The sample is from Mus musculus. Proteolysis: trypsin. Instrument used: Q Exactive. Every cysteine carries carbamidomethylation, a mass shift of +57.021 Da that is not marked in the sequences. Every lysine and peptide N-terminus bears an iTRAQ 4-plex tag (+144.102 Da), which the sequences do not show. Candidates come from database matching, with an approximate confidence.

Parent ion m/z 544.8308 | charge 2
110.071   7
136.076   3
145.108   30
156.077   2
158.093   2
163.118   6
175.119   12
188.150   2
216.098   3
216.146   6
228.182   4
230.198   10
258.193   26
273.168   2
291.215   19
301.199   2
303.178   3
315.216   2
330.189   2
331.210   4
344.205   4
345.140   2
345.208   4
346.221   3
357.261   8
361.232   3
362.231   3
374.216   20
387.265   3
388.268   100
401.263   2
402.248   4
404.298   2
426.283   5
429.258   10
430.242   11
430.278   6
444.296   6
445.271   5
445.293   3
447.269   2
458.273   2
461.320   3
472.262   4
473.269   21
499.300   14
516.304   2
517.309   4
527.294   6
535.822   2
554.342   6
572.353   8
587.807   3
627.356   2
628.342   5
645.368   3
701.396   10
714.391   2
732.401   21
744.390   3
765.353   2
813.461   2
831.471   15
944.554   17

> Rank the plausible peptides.
LVSQEPK
Confidence: 99%

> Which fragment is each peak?
* 388.268 = y2
* 145.108 = tag ion
* 258.193 = b1
* 732.401 = y5
* 291.215 = y1
* 831.471 = y6
* 499.300 = y3-H2O
* 701.396 = b5
* 230.198 = a1
* 357.261 = b2
* 572.353 = b4
* 554.342 = b4-H2O
* 444.296 = b3
* 426.283 = b3-H2O
* 628.342 = y4-NH3
* 517.309 = y3
* 216.098 = internal-SQ
* 645.368 = y4
* 714.391 = y5-H2O
* 813.461 = y6-H2O
* 535.822 = precursor-H2O²⁺
* 627.356 = y4-H2O
* 345.140 = internal-SQE

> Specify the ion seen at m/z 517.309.
m/z 517.309 is labelled y3, which refers to the last 3 residues (EPK), charge 1+.

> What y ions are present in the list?
y1, y2, y3, y4, y5 and y6.